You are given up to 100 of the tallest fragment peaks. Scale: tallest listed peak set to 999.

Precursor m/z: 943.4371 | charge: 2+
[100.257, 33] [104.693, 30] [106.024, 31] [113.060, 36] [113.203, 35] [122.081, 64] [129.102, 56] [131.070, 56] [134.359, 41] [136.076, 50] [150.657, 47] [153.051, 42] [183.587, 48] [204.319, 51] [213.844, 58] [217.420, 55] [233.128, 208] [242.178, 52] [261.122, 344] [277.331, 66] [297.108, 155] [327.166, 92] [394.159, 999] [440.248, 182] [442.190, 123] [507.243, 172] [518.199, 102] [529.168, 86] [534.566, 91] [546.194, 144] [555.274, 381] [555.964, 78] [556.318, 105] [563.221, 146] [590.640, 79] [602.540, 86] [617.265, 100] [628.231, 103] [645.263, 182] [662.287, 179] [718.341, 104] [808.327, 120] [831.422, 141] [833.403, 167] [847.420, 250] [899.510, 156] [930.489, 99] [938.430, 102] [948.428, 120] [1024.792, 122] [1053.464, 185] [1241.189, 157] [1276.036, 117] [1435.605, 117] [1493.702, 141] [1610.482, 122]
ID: NGNNYVYIDPTQLPYD
Assignment confidence: 0.90
Alternative assignments: none in contention
Formula: C85H120N20O29 | Monoisotopic mass: 1884.8530 Da | Precursor mass error: +3.5 ppm | Intensity explained: 45% | Bond coverage: 7 of 15 | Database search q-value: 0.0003 | Measured neutral mass: 1884.860 Da
Explained peaks:
297.108	y2
394.159	y3
507.243	y4
833.403	y7
948.428	y8
563.221	b5
662.287	b6
938.430	b8
1053.464	b9
718.341	y6-H2O
546.194	b5-NH3
645.263	b6-NH3
808.327	b7-NH3
327.166	internal PTQ
440.248	internal PTQL
442.190	internal DPTQ
136.076	Imm-Y

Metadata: The biological material was derived from Bos taurus. Protease digestion: not performed.